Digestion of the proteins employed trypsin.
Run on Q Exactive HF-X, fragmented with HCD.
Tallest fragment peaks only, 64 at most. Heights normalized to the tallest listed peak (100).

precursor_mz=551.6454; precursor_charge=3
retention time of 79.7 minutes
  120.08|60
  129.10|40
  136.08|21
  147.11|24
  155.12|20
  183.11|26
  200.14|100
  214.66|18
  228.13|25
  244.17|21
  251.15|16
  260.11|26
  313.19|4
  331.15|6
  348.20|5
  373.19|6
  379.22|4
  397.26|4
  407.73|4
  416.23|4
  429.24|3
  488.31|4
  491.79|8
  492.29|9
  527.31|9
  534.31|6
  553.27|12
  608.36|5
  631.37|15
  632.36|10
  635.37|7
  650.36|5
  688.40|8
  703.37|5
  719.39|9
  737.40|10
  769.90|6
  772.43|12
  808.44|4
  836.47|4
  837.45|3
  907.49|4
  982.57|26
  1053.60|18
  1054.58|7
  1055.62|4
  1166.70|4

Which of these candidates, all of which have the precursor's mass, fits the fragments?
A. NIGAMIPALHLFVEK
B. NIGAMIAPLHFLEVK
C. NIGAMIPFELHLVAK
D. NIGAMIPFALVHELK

Candidate B, NIGAMIAPLHFLEVK. Tally of matched b and y ions: 7 for A, 10 for B, 5 for C and 6 for D.

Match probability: 0.99
Matched peaks:
- y1, 147.11
- y4, 488.31
- y5, 635.37
- y6, 772.43
- y8, 982.57
- y8++, 491.79
- y9, 1053.60
- y9++, 527.31
- y10, 1166.70
- b2, 228.13
- y1-H2O, 129.10
- a2, 200.14
- internal LH, 251.15
- internal GAM, 260.11
- internal PLH, 348.20
- internal IGAM, 373.19
- internal PLHFL, 608.36
- internal PLHFLE, 737.40
- immonium F, 120.08